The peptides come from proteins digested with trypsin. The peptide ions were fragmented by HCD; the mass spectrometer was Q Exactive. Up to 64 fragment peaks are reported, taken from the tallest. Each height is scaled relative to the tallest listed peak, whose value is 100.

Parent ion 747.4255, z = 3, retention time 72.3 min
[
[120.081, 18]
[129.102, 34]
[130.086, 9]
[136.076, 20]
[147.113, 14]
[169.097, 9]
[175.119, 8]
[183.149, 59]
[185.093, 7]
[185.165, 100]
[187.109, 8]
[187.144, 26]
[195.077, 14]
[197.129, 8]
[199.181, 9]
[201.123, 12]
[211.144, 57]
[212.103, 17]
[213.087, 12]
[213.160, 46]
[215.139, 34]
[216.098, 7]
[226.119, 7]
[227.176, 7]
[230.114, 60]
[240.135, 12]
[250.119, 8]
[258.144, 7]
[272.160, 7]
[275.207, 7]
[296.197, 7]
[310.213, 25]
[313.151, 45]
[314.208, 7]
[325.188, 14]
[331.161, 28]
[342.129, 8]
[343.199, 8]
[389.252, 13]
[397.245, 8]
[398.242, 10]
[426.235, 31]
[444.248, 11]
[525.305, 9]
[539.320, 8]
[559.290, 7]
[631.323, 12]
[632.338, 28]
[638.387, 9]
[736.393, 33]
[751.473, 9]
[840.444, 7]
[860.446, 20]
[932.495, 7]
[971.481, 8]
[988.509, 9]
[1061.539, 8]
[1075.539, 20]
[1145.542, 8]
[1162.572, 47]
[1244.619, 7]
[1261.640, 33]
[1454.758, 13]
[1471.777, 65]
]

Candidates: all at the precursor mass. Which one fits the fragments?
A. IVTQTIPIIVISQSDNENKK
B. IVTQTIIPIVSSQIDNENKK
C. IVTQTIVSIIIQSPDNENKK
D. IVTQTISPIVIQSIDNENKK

Answer: B (IVTQTIIPIVSSQIDNENKK).

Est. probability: 99%
Matched peaks:
129.102,y1-18
130.086,y1-17
147.113,y1
169.097,internal VS-18
183.149,internal IP-28
185.165,a2
187.109,internal VS
187.144,internal TI-28
197.129,internal TI-18
199.181,internal II-28
201.123,internal VT
211.144,internal IP
212.103,internal TQ-18
213.160,b2
215.139,internal TI
216.098,internal SQ
227.176,internal II
230.114,internal TQ
275.207,y2
296.197,b3-18
310.213,internal PIV
313.151,internal TQT-18
314.208,b3
325.188,internal QTI-18
331.161,internal TQT
343.199,internal QTI
389.252,y3
397.245,internal PIVS
444.248,internal TQTI
525.305,b5-18
631.323,y11^2
632.338,y5
638.387,b6-18
736.393,y13^2
751.473,b7-18
860.446,y7
971.481,y8-17
988.509,y8
1075.539,y9
1145.542,y10-17
1162.572,y10
1244.619,y11-17
1261.640,y11
1454.758,y13-17
1471.777,y13